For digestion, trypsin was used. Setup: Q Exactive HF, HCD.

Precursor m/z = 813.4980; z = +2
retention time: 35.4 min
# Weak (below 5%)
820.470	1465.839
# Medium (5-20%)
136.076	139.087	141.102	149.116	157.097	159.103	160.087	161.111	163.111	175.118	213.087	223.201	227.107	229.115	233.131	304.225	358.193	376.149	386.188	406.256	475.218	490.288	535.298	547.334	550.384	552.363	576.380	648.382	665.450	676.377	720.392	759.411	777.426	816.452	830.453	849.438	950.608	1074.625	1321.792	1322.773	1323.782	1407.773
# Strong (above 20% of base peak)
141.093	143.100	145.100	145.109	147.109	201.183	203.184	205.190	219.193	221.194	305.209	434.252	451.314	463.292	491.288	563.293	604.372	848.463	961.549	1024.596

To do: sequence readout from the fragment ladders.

At charge 2+, a precursor m/z of 813.4980 gives a neutral mass of 1624.981 Da.

y ions read from the C-terminal end; the starting point is water plus a proton (19.018):
y1 451.314: +432.296 = K(+304.21)
y2 552.363: +101.049 = T
y3 665.450: +113.087 = L/I
y? 950.608: +285.158 = maybe E + R, or V + W; order not shown
End of the y ladder to MH+: 675.38 = a gap, not read here

From the N-terminus, the b series, with one proton (1.007) as its origin:
b1 434.252: +433.245 = E with the terminal +304.21
b2 563.293: +129.041 = E
b3 676.377: +113.084 = L/I
b4 777.426: +101.049 = T
b5 848.463: +71.037 = A
b6 961.549: +113.086 = L/I
b7 1074.625: +113.076 = L/I
Step from the final b ion to the whole peptide (MH+ - H2O): 533.35 = maybe K(+304.21) + T; order not shown

Match = [+304.2054]-EEITALLTK[+304.2054], mass (calc.) = 1624.986 Da. Caveat: nothing in these steps tells L from I.

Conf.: confident
Assignments:
305.209  cleaved tag
406.256  a1
434.252  b1
451.314  y1
535.298  a2
552.363  y2
563.293  b2
648.382  a3
665.450  y3
676.377  b3
759.411  b4-H2O
777.426  b4
820.470  a5
830.453  b5-H2O
848.463  b5
950.608  y6
961.549  b6
1074.625  b7